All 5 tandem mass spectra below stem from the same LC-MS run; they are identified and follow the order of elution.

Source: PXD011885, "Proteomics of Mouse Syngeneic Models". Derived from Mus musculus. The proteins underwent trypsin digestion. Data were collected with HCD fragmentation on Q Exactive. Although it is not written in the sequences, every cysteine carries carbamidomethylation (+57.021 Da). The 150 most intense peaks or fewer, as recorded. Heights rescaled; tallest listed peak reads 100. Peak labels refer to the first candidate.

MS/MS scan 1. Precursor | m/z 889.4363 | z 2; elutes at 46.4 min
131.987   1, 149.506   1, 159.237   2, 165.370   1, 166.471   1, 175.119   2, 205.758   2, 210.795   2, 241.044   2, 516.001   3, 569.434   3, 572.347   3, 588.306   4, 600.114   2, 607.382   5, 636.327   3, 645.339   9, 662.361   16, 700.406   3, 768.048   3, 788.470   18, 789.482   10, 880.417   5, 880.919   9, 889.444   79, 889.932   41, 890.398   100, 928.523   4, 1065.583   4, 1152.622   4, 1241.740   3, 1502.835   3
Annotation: 645.34 [y11^2+], 880.92 [parent-17^2+], 880.42 [parent-18^2+], 1152.62 [y10], 928.52 [y8], 1065.58 [y9], 700.41 [y6], 572.35 [y5], 636.33 [y11-18^2+], 175.12 [y1]
Ranking:
#1 SESGQHSHEVQGLLNR: high, 90%

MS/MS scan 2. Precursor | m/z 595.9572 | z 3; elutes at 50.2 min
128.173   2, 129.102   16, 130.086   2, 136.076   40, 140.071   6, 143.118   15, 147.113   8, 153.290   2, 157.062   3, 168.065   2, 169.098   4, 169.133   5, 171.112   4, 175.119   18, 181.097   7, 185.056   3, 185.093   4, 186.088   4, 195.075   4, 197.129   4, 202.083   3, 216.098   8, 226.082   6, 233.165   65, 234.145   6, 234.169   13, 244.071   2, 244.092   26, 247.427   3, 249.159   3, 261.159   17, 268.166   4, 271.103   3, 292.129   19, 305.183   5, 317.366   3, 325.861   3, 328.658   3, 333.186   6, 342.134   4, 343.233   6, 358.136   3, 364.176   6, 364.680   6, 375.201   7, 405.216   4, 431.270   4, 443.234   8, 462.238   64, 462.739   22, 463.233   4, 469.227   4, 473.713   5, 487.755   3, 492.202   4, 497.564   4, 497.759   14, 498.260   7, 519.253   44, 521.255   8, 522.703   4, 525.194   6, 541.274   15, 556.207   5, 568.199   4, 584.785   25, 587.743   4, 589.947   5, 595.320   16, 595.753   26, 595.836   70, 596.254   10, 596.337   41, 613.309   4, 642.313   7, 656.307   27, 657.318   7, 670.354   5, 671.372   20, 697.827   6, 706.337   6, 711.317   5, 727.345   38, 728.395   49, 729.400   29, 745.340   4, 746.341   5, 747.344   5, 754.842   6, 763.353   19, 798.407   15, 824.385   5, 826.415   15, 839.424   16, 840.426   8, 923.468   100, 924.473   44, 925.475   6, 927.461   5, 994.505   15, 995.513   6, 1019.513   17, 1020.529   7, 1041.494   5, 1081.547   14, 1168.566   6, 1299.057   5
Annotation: 923.47 [y9], 233.17 [a2], 462.24 [y4], 924.47 [y9 isotope], 519.25 [y5], 727.35 [y7], 656.31 [y6], 244.09 [int. NE], 584.79 [y12^2+], 763.35 [y15^2+], 175.12 [y1], 261.16 [b2], 826.42 [y8], 994.51 [y10], 541.27 [y11^2+], 1081.55 [y11], 497.76 [y10^2+], 234.17 [a2 isotope], 216.10 [int. NE-28], 375.20 [b3], 498.26 [y10^2+ isotope], 754.84 [y15-17^2+], 333.19 [y3], 706.34 [y14^2+], 1168.57 [y12], 697.83 [y14-17^2+], 226.08 [int. NE-18], 925.48 [y9 2nd isotope], 364.18 [y7^2+], 995.51 [y10 isotope], 1041.49 [b10-18], 169.13 [int. PV-28], 589.95 [parent-18^3+], 268.17 [int. APV], 169.10 [int. AP], 197.13 [int. PV], 202.08 [int. NS], 328.66 [y6^2+], 358.14 [int. NEN]
Ranking:
#1 FLNENSSAPVAHGESAR: very high, 99%
Probably co-isolated: AVYQGPGSSPVK, charge 2, m/z 595.32; its peaks: 147.11 [y1], 171.11 [b2], 343.23 [y3], 671.37 [y7], 728.40 [y8], 1019.51 [y10]

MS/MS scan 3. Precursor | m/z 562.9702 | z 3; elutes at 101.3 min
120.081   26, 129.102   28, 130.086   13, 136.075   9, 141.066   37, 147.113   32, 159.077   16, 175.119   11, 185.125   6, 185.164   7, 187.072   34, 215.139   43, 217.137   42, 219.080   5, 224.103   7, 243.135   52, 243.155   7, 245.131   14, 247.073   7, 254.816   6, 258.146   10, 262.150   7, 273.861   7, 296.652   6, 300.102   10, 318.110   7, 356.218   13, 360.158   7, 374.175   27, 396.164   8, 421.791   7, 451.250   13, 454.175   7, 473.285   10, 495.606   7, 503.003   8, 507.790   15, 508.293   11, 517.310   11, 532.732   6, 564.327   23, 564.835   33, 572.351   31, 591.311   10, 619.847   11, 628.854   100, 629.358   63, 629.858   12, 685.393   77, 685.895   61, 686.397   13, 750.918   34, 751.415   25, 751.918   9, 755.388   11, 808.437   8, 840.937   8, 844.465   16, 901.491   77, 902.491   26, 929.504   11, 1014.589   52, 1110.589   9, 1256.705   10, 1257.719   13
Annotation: 628.85 [y11^2+], 901.49 [y8], 685.39 [y12^2+], 629.36 [y11^2+ isotope], 685.90 [y12^2+ isotope], 1014.59 [y9], 243.14 [int. IE], 215.14 [int. IE-28], 217.14 [int. MI-28], 750.92 [y13^2+], 187.07 [b2], 147.11 [y1], 129.10 [y1-18], 374.18 [int. MIE], 902.49 [y8 isotope], 120.08 [F immonium], 751.42 [y13^2+ isotope], 159.08 [a2], 844.47 [y7], 507.79 [y9^2+], 245.13 [int. MI], 130.09 [y1-17], 356.22 [int. IEL], 686.40 [y12^2+ 2nd isotope], 1257.72 [y11 isotope], 451.25 [y8^2+], 629.86 [y11^2+ 2nd isotope], 508.29 [y9^2+ isotope], 619.85 [y11-18^2+], 1256.71 [y11], 591.31 [y5], 300.10 [b3-18], 258.15 [y2-18], 751.92 [y13^2+ 2nd isotope], 808.44 [y14^2+], 360.16 [int. DMI], 318.11 [b3], 247.07 [int. DM], 219.08 [int. DM-28]
Ranking:
#1 ADMIELLGPRPFAEK: very high, 99%

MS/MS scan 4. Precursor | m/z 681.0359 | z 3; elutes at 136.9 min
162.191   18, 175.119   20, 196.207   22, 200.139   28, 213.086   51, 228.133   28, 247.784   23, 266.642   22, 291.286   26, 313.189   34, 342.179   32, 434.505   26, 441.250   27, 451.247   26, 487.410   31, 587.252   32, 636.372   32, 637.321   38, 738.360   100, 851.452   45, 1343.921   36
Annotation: 738.36 [y6], 213.09 [int. PD], 851.45 [y7], 637.32 [y5], 313.19 [int. NVV], 636.37 [b6-17], 342.18 [b3], 228.13 [b2], 200.14 [a2], 441.25 [b4]
Ranking:
#1 NLNVVIPDPDILTFDLDK: high, 90%

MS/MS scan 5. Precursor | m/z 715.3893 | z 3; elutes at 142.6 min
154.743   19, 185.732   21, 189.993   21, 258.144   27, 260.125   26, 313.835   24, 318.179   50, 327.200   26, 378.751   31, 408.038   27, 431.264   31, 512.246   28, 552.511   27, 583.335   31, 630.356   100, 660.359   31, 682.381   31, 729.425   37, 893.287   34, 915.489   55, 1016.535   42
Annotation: 630.36 [y6], 915.49 [y9], 318.18 [y3], 1016.54 [y10], 729.43 [y7], 431.26 [y4], 682.38 [b7-18], 258.14 [b3]
Ranking:
#1 ISGLVTEVESLTDAVQALGNK: high, 90%